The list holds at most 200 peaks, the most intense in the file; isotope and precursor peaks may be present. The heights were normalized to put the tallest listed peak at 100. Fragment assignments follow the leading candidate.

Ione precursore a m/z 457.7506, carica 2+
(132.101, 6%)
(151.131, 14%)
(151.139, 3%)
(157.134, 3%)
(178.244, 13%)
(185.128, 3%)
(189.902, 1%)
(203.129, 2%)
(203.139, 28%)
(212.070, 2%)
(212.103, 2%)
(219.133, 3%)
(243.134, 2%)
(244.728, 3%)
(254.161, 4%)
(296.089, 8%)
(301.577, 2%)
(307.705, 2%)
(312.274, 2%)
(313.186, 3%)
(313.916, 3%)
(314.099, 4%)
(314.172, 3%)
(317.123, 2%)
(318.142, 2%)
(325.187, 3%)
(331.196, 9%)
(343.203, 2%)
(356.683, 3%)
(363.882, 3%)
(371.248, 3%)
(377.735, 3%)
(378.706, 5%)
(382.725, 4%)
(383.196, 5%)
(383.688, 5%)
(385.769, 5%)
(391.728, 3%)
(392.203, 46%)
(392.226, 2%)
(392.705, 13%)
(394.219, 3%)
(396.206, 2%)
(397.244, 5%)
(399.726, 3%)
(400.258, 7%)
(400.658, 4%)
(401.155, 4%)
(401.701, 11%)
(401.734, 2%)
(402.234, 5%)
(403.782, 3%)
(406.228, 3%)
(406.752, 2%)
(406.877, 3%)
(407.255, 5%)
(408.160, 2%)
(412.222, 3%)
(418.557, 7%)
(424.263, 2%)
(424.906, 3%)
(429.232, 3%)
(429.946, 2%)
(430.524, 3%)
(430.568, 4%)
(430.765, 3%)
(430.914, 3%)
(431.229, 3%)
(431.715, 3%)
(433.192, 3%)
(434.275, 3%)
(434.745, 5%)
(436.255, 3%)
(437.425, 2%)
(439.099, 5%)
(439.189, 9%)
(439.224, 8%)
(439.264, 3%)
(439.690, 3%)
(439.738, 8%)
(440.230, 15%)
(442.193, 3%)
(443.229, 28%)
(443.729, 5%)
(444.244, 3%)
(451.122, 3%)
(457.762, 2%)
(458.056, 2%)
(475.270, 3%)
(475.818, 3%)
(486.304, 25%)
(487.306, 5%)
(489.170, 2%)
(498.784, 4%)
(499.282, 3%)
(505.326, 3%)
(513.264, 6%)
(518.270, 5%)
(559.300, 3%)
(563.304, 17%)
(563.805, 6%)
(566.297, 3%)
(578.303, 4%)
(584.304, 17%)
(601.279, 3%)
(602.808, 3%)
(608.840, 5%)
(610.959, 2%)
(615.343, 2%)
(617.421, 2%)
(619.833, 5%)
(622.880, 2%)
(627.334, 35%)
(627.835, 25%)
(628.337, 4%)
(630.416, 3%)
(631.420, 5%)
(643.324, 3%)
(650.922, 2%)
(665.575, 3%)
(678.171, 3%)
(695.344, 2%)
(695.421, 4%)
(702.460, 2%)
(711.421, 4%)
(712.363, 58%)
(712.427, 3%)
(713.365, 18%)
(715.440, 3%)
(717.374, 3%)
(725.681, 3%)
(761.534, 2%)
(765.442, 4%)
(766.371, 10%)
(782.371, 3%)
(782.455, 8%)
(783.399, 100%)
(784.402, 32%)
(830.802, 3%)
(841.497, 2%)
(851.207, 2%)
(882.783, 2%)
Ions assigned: 132.10 (y1+ +L), 203.14 (y2+ +A), 331.20 (y3+ +Q), 402.23 (y4+ +A), 325.19 (b3+ +LPN), 412.22 (b4+ +S), 513.26 (b5+ +T), 584.30 (b6+ +A), 712.36 (b7+ +Q), 783.40 (b8+ +A), 185.13 (y2-H2O+), 313.19 (y3-H2O+), 314.17 (y3-NH3+), 566.30 (b6-H2O+), 766.37 (b8-NH3+), 713.37 (b7+ isotope), 784.40 (b8+ isotope)
Ranking:
1. LPNSTAQAL (prob. 0.99)
Mods: none
Calculated monoisotopic mass: 913.4869 Da
Explained intensity: 33%
Backbone bonds with an ion: 6 of 8
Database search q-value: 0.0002
Protein match: ATP-binding cassette sub-family A member 2 (ABCA2, Q9BZC7)
Precursor neutral mass: 913.487 Da
Order not fixed by the main ion series: L1-N3

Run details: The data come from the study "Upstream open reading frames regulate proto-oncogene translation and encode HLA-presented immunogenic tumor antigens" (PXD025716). Organism of origin: Homo sapiens. Sample details: material: CD34-enriched hematopoietic progenitor cells from mobilized blood; clinical group: benign (no hematological malignancy); extract: HLA class I peptides (W6/32 immunoaffinity); method: nano-LC-MS/MS, Orbitrap Fusion Lumos, CID, positive. No protease digestion was performed before the peptides were measured. Fragmentation by CID.